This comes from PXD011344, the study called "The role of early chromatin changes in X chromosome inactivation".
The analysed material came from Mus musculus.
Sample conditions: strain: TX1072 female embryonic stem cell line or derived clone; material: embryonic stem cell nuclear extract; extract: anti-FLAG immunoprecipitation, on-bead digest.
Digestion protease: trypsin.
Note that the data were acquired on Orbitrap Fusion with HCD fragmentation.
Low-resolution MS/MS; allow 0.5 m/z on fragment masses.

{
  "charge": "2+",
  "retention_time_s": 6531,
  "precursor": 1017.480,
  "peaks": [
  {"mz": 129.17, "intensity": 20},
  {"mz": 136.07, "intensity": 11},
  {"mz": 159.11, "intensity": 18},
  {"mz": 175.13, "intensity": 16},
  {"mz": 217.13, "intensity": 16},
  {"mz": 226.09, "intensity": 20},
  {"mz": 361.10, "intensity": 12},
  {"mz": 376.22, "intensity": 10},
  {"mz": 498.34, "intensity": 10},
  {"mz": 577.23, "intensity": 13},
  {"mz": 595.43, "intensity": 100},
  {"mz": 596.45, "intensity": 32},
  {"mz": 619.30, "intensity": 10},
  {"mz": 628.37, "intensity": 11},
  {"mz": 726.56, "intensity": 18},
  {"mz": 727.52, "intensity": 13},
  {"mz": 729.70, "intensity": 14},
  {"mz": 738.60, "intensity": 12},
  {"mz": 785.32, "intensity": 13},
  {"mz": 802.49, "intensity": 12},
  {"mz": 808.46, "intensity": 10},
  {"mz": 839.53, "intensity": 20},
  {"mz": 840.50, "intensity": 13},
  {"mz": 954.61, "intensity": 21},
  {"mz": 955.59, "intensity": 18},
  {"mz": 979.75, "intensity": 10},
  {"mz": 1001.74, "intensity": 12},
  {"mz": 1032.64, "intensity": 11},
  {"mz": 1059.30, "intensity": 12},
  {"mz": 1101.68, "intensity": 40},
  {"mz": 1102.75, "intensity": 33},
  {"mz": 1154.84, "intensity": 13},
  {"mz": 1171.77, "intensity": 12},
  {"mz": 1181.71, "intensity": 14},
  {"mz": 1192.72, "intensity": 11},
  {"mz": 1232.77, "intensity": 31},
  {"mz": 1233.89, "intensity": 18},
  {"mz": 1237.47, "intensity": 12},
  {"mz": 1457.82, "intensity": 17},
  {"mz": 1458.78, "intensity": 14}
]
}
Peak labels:
175.13 y1
498.34 y4
595.43 y5
726.56 y6
839.53 y7
954.61 y8
1101.68 y9
1232.77 y10
1457.82 y12
729.70 y12 2+
217.13 b2
577.23 b5
802.49 b7
785.32 b7-NH3
596.45 y5 isotope
840.50 y7 isotope
1102.75 y9 isotope
1233.89 y10 isotope
1458.78 y12 isotope
Peptide: SEMDNPQMFDLMPPLLR
Probability: 99%
PTMs: none
Molecular formula: C88H140N22O27S3
Calculated mass: 2032.9420 Da
Share of listed intensity explained: 62%
Bonds covered: 10 of 16
Source protein: Mcf.2 transforming sequence (Mcf2, Q8BLE2)
Protein positions: 625-641